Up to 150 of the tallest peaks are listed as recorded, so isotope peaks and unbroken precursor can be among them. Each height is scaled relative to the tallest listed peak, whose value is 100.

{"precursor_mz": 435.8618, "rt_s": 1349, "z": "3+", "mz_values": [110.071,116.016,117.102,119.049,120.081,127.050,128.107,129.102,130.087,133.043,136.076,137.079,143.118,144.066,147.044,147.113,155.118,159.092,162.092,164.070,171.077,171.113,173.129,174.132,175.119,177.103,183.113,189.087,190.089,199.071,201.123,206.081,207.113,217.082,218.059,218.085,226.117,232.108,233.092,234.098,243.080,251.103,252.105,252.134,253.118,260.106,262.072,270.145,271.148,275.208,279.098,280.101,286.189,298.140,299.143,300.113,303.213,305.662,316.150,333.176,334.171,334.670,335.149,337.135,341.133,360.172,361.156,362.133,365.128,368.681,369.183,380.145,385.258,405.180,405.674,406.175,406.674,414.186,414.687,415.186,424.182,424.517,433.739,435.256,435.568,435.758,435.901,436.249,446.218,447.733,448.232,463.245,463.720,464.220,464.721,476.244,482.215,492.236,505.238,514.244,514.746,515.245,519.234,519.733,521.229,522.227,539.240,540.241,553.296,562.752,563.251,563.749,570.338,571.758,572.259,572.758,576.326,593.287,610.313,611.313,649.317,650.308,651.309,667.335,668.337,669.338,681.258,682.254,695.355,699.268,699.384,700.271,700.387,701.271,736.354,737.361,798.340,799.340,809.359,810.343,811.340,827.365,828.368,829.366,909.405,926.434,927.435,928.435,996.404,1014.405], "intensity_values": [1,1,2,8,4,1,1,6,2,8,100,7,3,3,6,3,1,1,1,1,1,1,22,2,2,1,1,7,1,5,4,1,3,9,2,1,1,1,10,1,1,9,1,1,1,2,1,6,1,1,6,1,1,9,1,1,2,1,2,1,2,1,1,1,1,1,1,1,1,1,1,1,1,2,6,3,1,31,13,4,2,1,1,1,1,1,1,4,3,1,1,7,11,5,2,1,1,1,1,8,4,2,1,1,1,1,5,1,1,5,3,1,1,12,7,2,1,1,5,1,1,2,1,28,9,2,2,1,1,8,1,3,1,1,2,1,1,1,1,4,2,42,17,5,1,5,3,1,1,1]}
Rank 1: YDTVC(cam)GFC(cam)RK, confident, 99%
Chemical formula: C55H84N16O17S2
Monoisotopic mass: 1304.5642 Da
Precursor mass error: -0.5 ppm
Intensity explained: 80%
Bonds covered: 9 of 9
Observed mass: 1304.564 Da
Interpreted peaks:
120.081: imm(F)
129.102: y1-H2O
130.087: y1-NH3
133.043: imm(C(cam))
136.076: imm(Y)
137.079: imm(Y)+i
147.113: y1
173.129: internal-TV-CO
174.132: internal-TV-CO+i
183.113: internal-TV-H2O
189.087: internal-DT-CO
190.089: internal-DT-CO+i
199.071: internal-DT-H2O
201.123: internal-TV
217.082: internal-DT
218.059: internal-C(cam)G
218.085: internal-DT+i
251.103: a2
252.105: a2+i
260.106: internal-VC(cam)
279.098: b2
280.101: b2+i
286.189: y2-NH3
298.140: internal-DTV-H2O
299.143: internal-DTV-H2O+i
303.213: y2
305.662: y4²⁺
316.150: internal-DTV
334.171: y5²⁺
334.670: y5²⁺+i
361.156: internal-TVC(cam)
362.133: b3-H2O
365.128: internal-C(cam)GF
380.145: b3
405.674: y6-NH3²⁺
406.175: y6-NH3²⁺+i
406.674: y6-NH3²⁺+2i
414.186: y6²⁺
414.687: y6²⁺+i
415.186: y6²⁺+2i
446.218: y3-NH3
463.245: y3
463.720: y7²⁺
464.220: y7²⁺+i
464.721: y7²⁺+2i
505.238: y8-H2O²⁺
514.244: y8²⁺
514.746: y8²⁺+i
515.245: y8²⁺+2i
521.229: internal-GFC(cam)R
562.752: y9-H2O²⁺
563.251: y9-H2O²⁺+i
563.749: y9-H2O²⁺+2i
571.758: y9²⁺
572.259: y9²⁺+i
572.758: y9²⁺+2i
593.287: y4-NH3
610.313: y4
611.313: y4+i
650.308: y5-NH3
651.309: y5-NH3+i
667.335: y5
668.337: y5+i
669.338: y5+2i
810.343: y6-NH3
811.340: y6-NH3+i
827.365: y6
828.368: y6+i
829.366: y6+2i
909.405: y7-NH3
926.434: y7
927.435: y7+i
928.435: y7+2i

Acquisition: Sample conditions: run type: standard. The technique used to fragment the peptides was HCD. Material: synthetic peptides.